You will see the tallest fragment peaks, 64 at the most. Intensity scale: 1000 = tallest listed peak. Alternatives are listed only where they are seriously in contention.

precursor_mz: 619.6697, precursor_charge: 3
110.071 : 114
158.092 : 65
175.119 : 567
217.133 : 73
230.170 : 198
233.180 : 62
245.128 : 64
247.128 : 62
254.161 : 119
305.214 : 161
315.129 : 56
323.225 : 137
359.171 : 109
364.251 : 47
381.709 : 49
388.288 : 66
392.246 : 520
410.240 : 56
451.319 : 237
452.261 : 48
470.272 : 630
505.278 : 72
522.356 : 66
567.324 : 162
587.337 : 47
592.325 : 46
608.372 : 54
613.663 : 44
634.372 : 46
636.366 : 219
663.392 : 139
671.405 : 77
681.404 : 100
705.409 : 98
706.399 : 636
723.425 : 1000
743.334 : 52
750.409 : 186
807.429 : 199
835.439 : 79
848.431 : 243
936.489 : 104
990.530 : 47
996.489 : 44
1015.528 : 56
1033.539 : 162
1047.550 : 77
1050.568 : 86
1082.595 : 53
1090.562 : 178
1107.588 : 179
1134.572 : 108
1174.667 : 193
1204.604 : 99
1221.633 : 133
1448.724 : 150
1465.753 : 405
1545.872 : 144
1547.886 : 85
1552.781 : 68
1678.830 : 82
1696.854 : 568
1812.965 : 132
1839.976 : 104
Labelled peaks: y1-NH3 158.09, y1 175.12, internal-PF-CO 217.13, internal-PF 245.13, internal-PR 254.16, cleaved tag 305.21, internal-PFN 359.17, a1 364.25, b1 392.25, y4-H2O 452.26, y4 470.27, a3 608.37, precursor-H2O³⁺ 613.66, b3 636.37, y6-H2O 705.41, y6-NH3 706.40, y6 723.43, b4 750.41, b5 807.43, y7-NH3 835.44, y8-NH3 936.49, y9-NH3 1033.54, y9 1050.57, y10-NH3 1090.56, y10 1107.59, b8 1134.57, y11-NH3 1204.60, y11 1221.63, y13-NH3 1448.72, y13 1465.75
Suggested sequence: (tmtpro)-SPFNGPTEPRPPTR
How sure: confident, 99%
Formula: C76[13C]7H130N22[15N]2O24
Theoretical neutral mass: 1855.9865 Da
Precursor error: +0.4 ppm
Matched intensity: 64%
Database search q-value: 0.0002
Source protein: Transcription factor p65 (Rela, Q04207)
Species: Mus musculus
Precursor neutral mass: 1855.987 Da
Order taken from the database: P2-F3, P6-E8, P9-R10, P11-T13

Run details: This sample is of Mus musculus origin. Recorded for this sample: strain: C57BL/6J; genotype: wild type; mixed in run: ages 6, 15, 24 and 30 months. Proteins were proteolysed with trypsin. For these measurements the instrument was Orbitrap Fusion Lumos.